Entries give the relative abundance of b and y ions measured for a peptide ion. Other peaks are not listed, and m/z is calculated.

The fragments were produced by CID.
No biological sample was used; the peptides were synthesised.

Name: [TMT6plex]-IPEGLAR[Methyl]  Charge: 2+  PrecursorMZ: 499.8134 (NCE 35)
189.13: I = 6.0 <y1>
343.25: I = 38.0 <b1>
430.28: I = 19.0 <y4>
569.35: I = 12.0 <b3>
626.37: I = 6.0 <b4>
656.37: I = 100.0 <y6>
739.46: I = 11.0 <b5>
810.49: I = 17.0 <b6>

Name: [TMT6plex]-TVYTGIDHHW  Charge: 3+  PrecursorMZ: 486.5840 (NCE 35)
205.10: I = 16.0 <y1>
240.11: I = 8.0 <y3^2>
297.62: I = 5.0 <y4^2>
331.22: I = 4.0 <b1>
342.16: I = 26.0 <y2>
354.17: I = 12.0 <y5^2>
382.68: I = 36.0 <y6^2>
430.29: I = 47.0 <b2>
433.20: I = 36.0 <y7^2>
479.21: I = 18.0 <y3>
514.73: I = 7.0 <y8^2>
558.80: I = 39.0 <b8^2>
593.35: I = 54.0 <b3>
594.24: I = 49.0 <y4>
627.33: I = 100.0 <b9^2>
694.40: I = 20.0 <b4>
707.33: I = 11.0 <y5>
751.42: I = 36.0 <b5>
764.35: I = 31.0 <y6>
864.50: I = 2.0 <b6>
865.40: I = 11.0 <y7>
979.53: I = 5.0 <b7>
1116.59: I = 3.0 <b8>

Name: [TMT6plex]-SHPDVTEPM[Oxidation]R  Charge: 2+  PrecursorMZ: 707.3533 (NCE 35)
317.20: I = 10.0 <b1>
419.21: I = 27.0 <y3>
454.26: I = 28.0 <b2>
498.25: I = 1.0 <b7^2>
546.78: I = 3.0 <b8^2>
548.25: I = 2.0 <y4>
549.26: I = 2.0 <y9^2>
551.31: I = 1.0 <b3>
620.30: I = 2.0 <b9^2>
649.30: I = 5.0 <y5>
666.34: I = 100.0 <b4>
748.37: I = 46.0 <y6>
765.41: I = 5.0 <b5>
863.39: I = 2.0 <y7>
866.46: I = 3.0 <b6>
960.45: I = 41.0 <y8>
995.50: I = 73.0 <b7>
1097.50: I = 7.0 <y9>
1239.59: I = 3.0 <b9>

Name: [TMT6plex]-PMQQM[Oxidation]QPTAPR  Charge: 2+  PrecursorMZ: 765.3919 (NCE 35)
272.17: I = 22.0 <y2>
327.22: I = 1.0 <b1>
343.21: I = 23.0 <y3>
444.26: I = 4.0 <y4>
458.26: I = 26.0 <b2>
536.76: I = 3.0 <y9^2>
541.31: I = 100.0 <y5>
586.32: I = 32.0 <b3>
602.28: I = 3.0 <y10^2>
669.37: I = 27.0 <y6>
714.38: I = 26.0 <b4>
816.40: I = 12.0 <y7>
861.42: I = 21.0 <b5>
944.46: I = 18.0 <y8>
989.47: I = 71.0 <b6>
1072.52: I = 13.0 <y9>
1187.58: I = 14.0 <b8>
1203.56: I = 6.0 <y10>
1258.61: I = 41.0 <b9>
1355.66: I = 7.0 <b10>

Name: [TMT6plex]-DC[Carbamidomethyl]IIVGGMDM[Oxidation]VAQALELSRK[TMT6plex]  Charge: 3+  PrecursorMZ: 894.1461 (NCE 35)
376.28: I = 33.3 <y1>
618.31: I = 33.3 <b3>
731.40: I = 66.7 <b4>
745.93: I = 33.3 <y11^2>
803.45: I = 66.7 <y12^2>
830.46: I = 100.0 <b5>
861.54: I = 100.0 <y5>
925.99: I = 66.7 <y15^2>
975.52: I = 66.7 <y16^2>
1032.06: I = 33.3 <y17^2>
1190.57: I = 33.3 <b9>

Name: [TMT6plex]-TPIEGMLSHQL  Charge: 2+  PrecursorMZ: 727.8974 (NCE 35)
260.16: I = 1.0 <y2>
331.22: I = 6.0 <b1>
397.22: I = 5.0 <y3>
428.27: I = 1.0 <b2>
457.72: I = 12.0 <y8^2>
484.25: I = 5.0 <y4>
541.35: I = 4.0 <b3>
562.79: I = 3.0 <y10^2>
597.34: I = 8.0 <y5>
598.32: I = 18.0 <b9^2>
662.35: I = 100.0 <b10^2>
670.40: I = 22.0 <b4>
785.40: I = 4.0 <y7>
858.46: I = 8.0 <b6>
914.44: I = 3.0 <y8>
971.54: I = 15.0 <b7>
1058.58: I = 20.0 <b8>
1124.58: I = 7.0 <y10>
1195.63: I = 8.0 <b9>

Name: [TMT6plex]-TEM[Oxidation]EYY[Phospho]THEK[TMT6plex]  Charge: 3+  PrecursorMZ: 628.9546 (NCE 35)
321.69: I = 3.0 <y3^2>
372.22: I = 2.0 <y4^2>
376.28: I = 7.0 <y1>
460.26: I = 2.0 <b2>
493.73: I = 2.0 <y5^2>
505.32: I = 10.0 <y2>
575.26: I = 13.0 <y6^2>
607.30: I = 100.0 <b3>
642.38: I = 4.0 <y3>
690.77: I = 2.0 <b8^2>
713.30: I = 2.0 <y8^2>
736.34: I = 4.0 <b4>
743.42: I = 3.0 <y4>
755.29: I = 5.0 <b9^2>
899.40: I = 3.0 <b5>